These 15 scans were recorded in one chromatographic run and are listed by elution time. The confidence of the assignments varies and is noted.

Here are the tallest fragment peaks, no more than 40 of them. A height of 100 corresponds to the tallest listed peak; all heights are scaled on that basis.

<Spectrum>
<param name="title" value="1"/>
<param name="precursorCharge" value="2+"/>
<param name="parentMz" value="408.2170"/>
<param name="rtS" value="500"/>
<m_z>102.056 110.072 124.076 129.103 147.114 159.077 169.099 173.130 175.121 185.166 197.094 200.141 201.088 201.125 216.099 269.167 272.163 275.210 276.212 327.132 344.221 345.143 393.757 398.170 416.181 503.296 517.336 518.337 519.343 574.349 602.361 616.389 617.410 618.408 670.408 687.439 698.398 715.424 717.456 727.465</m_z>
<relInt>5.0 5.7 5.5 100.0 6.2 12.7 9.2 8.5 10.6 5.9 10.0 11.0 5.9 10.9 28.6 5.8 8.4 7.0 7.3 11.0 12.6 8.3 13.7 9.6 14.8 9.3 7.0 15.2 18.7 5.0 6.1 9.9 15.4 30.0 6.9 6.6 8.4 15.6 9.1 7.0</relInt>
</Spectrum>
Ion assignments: 159.077 is y2, 216.099 is y3, 345.143 is y4, 416.181 is y5, 200.141 is b2, 327.132 is y4-H2O, 398.170 is y5-H2O, 102.056 is immonium E
Best candidate: AKSLAEGS[Dehydrated]A, probability 70%; or AKSLAE[Dehydrated]GSA, probability 15%
The site of the modification is ambiguous.

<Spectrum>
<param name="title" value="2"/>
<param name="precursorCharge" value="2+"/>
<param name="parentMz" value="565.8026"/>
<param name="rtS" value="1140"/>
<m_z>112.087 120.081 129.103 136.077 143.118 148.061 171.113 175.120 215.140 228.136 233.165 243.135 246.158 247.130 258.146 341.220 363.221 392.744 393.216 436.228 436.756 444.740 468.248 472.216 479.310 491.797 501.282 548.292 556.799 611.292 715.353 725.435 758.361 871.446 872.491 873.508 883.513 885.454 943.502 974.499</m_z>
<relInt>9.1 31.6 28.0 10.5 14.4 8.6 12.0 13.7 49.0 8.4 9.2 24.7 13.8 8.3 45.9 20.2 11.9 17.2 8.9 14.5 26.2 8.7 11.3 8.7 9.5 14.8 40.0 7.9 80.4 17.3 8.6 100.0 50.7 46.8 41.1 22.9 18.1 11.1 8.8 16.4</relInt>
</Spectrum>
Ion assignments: 175.120 is y1, 246.158 is y2, 472.216 is y4, 444.740 is y7 2+, 501.282 is y8 2+, 243.135 is b2, 885.454 is b7, 611.292 is y5-NH3, 758.361 is y6-NH3, 871.446 is y7-NH3, 436.228 is y7-NH3 2+, 215.140 is a2, 556.799 is p-H2O 2+, 112.087 is immonium R-NH3, 120.081 is immonium F
Best candidate: EIIFRED[Dehydrated]AR, probability 50%; or EIIFRE[Dehydrated]DAR, probability 40%
The site of the modification is ambiguous.

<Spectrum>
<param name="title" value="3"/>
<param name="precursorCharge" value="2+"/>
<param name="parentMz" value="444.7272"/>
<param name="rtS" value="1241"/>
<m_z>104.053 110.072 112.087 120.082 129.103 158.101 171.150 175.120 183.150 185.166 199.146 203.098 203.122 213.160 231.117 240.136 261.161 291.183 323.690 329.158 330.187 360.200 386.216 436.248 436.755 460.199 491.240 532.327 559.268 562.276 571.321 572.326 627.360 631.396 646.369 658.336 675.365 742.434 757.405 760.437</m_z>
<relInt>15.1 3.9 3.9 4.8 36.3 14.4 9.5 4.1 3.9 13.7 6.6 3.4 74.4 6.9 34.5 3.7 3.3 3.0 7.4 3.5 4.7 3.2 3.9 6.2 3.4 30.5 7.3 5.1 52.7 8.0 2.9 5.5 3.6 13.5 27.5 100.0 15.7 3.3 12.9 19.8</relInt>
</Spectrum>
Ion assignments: 175.120 is y1, 329.158 is y3, 460.199 is y4, 559.268 is y5, 658.336 is y6, 757.405 is y7, 231.117 is b2, 330.187 is b3, 203.122 is a2, 171.150 is internal VV-CO, 199.146 is internal VV, 104.053 is immonium M, 112.087 is immonium R-NH3
Best candidate: MVVVMD[Dehydrated]GR, probability 85%
Cleavages seen: 6 of 7
Order not shown by the fragments: D6-G7

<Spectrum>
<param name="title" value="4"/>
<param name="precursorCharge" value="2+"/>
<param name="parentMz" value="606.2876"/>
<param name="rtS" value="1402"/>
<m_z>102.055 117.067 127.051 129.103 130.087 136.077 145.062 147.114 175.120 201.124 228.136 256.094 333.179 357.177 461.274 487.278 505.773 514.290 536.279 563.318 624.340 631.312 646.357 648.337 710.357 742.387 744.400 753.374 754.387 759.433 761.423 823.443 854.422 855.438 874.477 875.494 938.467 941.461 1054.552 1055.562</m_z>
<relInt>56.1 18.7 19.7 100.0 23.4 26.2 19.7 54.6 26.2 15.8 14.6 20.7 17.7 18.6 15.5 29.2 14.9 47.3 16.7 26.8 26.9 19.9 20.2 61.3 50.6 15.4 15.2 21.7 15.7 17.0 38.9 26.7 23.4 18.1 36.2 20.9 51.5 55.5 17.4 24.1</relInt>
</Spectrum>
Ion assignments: 147.114 is y1, 563.318 is y4, 710.357 is y5, 823.443 is y6, 938.467 is y7, 145.062 is b2, 129.103 is y1-H2O, 130.087 is y1-NH3, 646.357 is y5-CH4SO, 127.051 is b2-H2O, 256.094 is b3-H2O, 117.067 is a2, 102.055 is immonium E
Best candidate: GSEDIM[Oxidation]W[Oxidation]TIK, probability 70%

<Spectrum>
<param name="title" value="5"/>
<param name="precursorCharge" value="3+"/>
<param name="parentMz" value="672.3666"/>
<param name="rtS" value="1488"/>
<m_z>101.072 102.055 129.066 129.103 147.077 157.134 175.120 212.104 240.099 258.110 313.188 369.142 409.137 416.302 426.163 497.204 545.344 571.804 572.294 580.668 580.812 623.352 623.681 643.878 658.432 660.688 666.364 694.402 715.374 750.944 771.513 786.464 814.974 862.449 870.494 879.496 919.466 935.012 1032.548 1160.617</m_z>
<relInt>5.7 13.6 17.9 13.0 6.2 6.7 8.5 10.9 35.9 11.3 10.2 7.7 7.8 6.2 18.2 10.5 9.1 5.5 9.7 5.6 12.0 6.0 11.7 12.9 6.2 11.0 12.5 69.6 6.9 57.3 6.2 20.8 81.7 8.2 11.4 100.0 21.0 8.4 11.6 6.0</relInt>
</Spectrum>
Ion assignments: no assignments
Best candidate: no confident match

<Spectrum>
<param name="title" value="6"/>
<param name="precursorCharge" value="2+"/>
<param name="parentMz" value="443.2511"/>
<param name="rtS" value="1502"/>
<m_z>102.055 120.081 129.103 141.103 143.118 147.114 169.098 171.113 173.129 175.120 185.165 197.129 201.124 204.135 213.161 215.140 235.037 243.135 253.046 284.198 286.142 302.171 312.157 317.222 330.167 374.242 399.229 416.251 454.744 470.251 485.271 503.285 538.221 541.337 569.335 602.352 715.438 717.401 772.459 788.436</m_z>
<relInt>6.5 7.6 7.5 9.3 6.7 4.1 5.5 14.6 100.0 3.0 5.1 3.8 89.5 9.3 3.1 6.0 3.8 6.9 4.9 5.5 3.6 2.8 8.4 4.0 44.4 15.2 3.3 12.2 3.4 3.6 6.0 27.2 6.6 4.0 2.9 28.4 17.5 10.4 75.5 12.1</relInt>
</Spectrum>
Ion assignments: 147.114 is y1, 416.251 is y4, 717.401 is y7, 788.436 is y8, 169.098 is b2, 470.251 is b5, 129.103 is y1-H2O, 302.171 is y3-NH3, 399.229 is y4-NH3, 141.103 is a2
Best candidate: PAGMLPATK, probability 70%

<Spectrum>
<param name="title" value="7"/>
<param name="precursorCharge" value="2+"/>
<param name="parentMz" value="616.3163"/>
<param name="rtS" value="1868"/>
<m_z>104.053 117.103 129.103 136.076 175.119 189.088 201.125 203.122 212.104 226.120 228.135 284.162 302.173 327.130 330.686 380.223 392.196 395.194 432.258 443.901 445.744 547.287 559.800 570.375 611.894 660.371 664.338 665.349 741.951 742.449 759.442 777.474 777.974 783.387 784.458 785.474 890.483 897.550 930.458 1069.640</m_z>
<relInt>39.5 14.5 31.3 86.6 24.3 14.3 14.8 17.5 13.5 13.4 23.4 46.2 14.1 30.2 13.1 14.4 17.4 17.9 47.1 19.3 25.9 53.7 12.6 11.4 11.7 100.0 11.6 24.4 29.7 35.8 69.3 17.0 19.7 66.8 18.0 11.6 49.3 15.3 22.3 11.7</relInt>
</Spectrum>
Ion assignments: 783.387 is y7, 392.196 is y7 2+, 930.458 is y8, 189.088 is b2, 302.173 is b3, 284.162 is b3-H2O, 104.053 is immonium M
Best candidate: STIFPQMIGHT, probability 55%

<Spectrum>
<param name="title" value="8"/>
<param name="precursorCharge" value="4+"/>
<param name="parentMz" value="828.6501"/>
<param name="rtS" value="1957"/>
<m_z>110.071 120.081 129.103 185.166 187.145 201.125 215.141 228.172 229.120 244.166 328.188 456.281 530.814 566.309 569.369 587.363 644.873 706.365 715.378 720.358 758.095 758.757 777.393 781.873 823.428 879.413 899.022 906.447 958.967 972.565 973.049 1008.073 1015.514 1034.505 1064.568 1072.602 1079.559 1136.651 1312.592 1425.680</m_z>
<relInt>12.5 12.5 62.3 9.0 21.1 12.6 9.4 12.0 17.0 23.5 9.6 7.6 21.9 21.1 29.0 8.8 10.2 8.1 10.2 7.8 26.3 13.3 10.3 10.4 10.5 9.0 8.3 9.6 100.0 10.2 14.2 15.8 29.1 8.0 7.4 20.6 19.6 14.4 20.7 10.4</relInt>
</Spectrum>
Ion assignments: no assignments
Best candidate: none found

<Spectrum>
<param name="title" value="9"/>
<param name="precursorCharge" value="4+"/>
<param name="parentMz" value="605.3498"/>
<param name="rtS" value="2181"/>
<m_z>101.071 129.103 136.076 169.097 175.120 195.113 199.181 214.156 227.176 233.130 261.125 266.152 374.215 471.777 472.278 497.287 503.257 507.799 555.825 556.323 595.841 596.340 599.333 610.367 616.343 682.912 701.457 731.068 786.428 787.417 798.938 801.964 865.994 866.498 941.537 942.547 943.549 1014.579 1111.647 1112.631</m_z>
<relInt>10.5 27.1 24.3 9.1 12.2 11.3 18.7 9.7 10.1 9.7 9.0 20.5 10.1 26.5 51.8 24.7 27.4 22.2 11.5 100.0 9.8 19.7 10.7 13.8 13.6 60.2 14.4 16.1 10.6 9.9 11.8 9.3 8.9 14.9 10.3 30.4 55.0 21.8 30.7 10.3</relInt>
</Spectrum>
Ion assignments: 175.120 is y1, 374.215 is y3, 503.257 is y4, 616.343 is y5, 731.068 is y21 3+, 227.176 is b2, 801.964 is b16 2+, 865.994 is b17 2+, 199.181 is a2, 101.071 is immonium Q, 866.498 is b17 2+ 13C
Best candidate: ILGPGKIIGISTHSVEQALEAQR with an M+1 precursor, probability 90%
Cleavages seen: 7 of 22
Order not shown by the fragments: G3-E16, A21-Q22

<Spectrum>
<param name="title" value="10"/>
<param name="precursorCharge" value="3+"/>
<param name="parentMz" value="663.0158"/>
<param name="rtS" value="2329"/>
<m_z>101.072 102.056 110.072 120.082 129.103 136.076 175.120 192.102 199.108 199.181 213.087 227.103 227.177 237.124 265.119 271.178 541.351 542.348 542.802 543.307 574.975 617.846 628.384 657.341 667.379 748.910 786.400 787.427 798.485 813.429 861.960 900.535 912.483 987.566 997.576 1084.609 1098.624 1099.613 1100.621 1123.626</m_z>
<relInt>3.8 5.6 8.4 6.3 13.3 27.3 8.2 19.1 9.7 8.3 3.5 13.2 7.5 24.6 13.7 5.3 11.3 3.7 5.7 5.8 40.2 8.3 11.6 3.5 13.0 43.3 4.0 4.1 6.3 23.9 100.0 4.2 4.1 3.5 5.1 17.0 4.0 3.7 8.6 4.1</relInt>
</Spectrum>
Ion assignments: 175.120 is y1, 541.351 is y5, 271.178 is y5 2+, 628.384 is y6, 798.485 is y8, 617.846 is y12 2+, 667.379 is y13 2+, 748.910 is y14 2+, 813.429 is y15 2+, 861.960 is y16 2+, 574.975 is y16 3+, 912.483 is y17 2+, 265.119 is b2, 237.124 is a2, 657.341 is p-NH3 3+, 199.108 is internal TP, 227.103 is internal PE, 102.056 is immonium E, 136.076 is immonium Y
Best candidate: YTPEYVAEITGISPGVIR + a sodium ion in place of a proton (+21.982 Da) (site open), probability 90%

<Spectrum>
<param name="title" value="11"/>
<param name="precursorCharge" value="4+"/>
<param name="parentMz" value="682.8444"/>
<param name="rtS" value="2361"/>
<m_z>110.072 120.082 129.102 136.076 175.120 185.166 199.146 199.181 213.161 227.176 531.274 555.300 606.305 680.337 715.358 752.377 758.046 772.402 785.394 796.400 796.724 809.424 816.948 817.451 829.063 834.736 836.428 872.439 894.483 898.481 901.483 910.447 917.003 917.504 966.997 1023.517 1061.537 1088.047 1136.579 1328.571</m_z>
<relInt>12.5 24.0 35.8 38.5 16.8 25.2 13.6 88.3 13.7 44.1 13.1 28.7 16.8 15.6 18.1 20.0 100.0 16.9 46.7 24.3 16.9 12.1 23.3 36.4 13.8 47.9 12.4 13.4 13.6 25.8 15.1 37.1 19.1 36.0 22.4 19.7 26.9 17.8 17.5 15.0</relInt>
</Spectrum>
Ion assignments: 175.120 is y1, 555.300 is y5, 894.483 is y16 2+, 1023.517 is y18 2+, 1088.047 is y19 2+, 1136.579 is y20 2+, 758.046 is y20 3+, 796.400 is y21 3+, 834.736 is y22 3+, 872.439 is y23 3+, 227.176 is b2, 680.337 is y6-H2O, 752.377 is y7-NH3, 836.428 is y15-NH3 2+, 199.181 is a2, 110.072 is immonium H, 136.076 is immonium Y
Best candidate: LLDDPEEEVSREASLYLAE[Methyl]HATAR, probability 15%; or LLDDPEEEVSR[Methyl]EASLYLAEHATAR, probability 10%; or LLDDPEEEVSRE[Methyl]ASLYLAEHATAR, probability 10%
The site of the modification is ambiguous.

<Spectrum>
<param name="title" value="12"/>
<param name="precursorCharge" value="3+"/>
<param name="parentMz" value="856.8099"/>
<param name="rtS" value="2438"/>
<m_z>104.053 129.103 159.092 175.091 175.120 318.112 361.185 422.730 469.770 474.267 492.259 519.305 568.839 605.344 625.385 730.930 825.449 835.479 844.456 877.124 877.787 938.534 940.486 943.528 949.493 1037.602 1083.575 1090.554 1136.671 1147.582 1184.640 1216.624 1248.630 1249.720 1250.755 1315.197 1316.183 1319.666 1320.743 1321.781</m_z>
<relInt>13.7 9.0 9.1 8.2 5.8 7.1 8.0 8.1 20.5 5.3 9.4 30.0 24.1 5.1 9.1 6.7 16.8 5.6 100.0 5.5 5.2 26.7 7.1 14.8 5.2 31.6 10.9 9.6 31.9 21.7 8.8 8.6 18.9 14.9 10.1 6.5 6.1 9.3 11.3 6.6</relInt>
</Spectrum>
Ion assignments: 175.120 is y1, 361.185 is y3, 474.267 is y4, 844.456 is y8, 422.730 is y8 2+, 943.528 is y9, 1090.554 is y10, 1147.582 is y11, 1248.630 is y12, 1319.666 is y13, 825.449 is b7, 938.534 is b8, 469.770 is b8 2+, 1037.602 is b9, 519.305 is b9 2+, 1136.671 is b10, 568.839 is b10 2+, 625.385 is b11 2+, 730.930 is b14-H2O 2+, 835.479 is p-CH4SO 3+, 104.053 is immonium M
Best candidate: IRTEPVD[Methyl]LVVLATGM[Oxidation]VPTTAIGER, probability 50%; or IR[Methyl]TEPVDLVVLATGM[Oxidation]VPTTAIGER, probability 20%; or IRTE[Methyl]PVDLVVLATGM[Oxidation]VPTTAIGER, probability 20%
The site of the modification is ambiguous.

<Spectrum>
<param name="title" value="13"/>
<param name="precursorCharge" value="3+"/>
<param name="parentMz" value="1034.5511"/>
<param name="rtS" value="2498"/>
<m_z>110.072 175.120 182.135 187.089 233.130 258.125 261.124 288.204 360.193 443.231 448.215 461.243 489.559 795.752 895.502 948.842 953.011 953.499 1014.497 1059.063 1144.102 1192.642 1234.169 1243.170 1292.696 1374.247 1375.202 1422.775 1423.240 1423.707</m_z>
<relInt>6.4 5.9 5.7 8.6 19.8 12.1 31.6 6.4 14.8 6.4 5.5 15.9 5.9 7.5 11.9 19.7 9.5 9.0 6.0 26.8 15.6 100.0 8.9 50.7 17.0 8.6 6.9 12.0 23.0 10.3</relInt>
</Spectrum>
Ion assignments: 175.120 is y1, 288.204 is y2, 895.502 is y15 2+, 953.011 is y16 2+, 1059.063 is y18 2+, 1144.102 is y20 2+, 1192.642 is y21 2+, 1243.170 is y22 2+, 1292.696 is y23 2+, 1374.247 is y24 2+, 1422.775 is y25 2+, 948.842 is y25 3+, 258.125 is b2, 1234.169 is y22-H2O 2+, 233.130 is internal PY-CO, 261.124 is internal PY, 360.193 is internal PYV, 461.243 is internal PYVT
Best candidate: AWPYVTPGIPDN[Deamidated]LFIRGSIPMTKEEIR, probability 85%
Cleavages seen: 11 of 26
Order not shown by the fragments: A1-W2, G8-I9, P10-D11, L13-E25

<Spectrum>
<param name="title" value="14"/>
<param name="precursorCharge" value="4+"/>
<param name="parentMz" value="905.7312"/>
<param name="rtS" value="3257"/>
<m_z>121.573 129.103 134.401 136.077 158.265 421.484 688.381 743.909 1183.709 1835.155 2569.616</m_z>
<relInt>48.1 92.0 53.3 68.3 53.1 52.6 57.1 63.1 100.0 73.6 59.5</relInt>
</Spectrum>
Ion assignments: 1183.709 is y10, 743.909 is y13 2+
Best candidate: KGGSPGKFELADGGTIFLDEIGDMPLELQTTLLR with an M+1 precursor, probability 60%

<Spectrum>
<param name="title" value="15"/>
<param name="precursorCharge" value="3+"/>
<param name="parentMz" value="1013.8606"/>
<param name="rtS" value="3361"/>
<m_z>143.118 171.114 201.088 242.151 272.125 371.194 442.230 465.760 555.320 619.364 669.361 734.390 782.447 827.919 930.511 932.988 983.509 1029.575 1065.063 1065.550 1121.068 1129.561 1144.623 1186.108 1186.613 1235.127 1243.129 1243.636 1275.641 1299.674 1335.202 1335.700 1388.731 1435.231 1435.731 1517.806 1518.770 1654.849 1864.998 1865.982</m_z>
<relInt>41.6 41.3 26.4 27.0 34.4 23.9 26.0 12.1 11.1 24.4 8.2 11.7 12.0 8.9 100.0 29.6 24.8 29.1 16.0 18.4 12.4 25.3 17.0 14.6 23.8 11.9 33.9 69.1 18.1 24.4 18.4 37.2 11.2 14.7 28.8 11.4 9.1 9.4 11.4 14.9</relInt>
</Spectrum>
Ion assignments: no assignments
Best candidate: unknown

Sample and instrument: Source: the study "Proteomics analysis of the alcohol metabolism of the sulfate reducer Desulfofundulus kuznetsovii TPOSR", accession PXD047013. Sample origin: Desulfofundulus sp. TPOSR. The study asks which enzymes a newly isolated thermophilic sulfate reducer uses to oxidise methanol, since its methyl transferase operon is incomplete. Cells were grown with sulfate and methanol, ethanol or lactate as electron donor, in medium with or without cobalt and vitamin B12, and whole-cell proteomes were compared by label-free quantification. Proteolysis was carried out with trypsin. Recorded with HCD fragmentation (instrument: Orbitrap Exploris 480).